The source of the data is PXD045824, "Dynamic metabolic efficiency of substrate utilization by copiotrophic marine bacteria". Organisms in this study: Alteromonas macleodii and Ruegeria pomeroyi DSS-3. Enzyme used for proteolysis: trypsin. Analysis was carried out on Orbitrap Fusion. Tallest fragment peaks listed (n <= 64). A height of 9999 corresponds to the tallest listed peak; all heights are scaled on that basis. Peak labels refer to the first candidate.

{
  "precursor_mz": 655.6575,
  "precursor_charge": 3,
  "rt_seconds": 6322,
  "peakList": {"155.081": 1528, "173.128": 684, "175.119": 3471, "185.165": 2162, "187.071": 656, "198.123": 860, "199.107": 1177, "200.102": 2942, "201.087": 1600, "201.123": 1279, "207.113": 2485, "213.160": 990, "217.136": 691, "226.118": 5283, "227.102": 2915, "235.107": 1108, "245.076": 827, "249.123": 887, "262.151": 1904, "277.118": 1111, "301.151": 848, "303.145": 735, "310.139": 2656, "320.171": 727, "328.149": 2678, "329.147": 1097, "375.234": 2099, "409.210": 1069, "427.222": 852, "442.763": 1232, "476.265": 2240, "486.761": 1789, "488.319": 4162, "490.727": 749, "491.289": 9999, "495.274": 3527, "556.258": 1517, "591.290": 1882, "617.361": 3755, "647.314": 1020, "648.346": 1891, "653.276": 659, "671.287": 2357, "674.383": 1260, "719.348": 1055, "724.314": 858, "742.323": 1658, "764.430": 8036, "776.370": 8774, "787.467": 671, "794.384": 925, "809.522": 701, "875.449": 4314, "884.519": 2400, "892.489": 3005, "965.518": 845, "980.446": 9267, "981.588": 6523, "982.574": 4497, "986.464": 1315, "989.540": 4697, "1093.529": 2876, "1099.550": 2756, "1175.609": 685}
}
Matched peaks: 175.119 = y(1), 207.113 = a(2), 235.107 = b(2), 262.151 = y(2), 310.139 = int(PET-H2O), 328.149 = int(PET), 375.234 = y(3), 486.761 = y(8)-NH3 2+, 488.319 = y(4), 495.274 = y(8) 2+, 556.258 = int(PETVE), 617.361 = y(5), 671.287 = int(PETVED), 764.430 = y(6), 892.489 = y(7), 989.540 = y(8), 1175.609 = y(10)
ID: YAPETVEDAPQFELLSR
Confidence: 99%
Modifications: none
Error: -1.0 ppm
Matched intensity: 33%
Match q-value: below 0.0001
From protein: Ribosomal RNA small subunit methyltransferase H (rsmH, Q5LU79)
Location: 266-282
Precursor neutral mass: 1963.951 Da
Residues whose order the peaks leave open: Y1-A2, P3-E7, D8-A9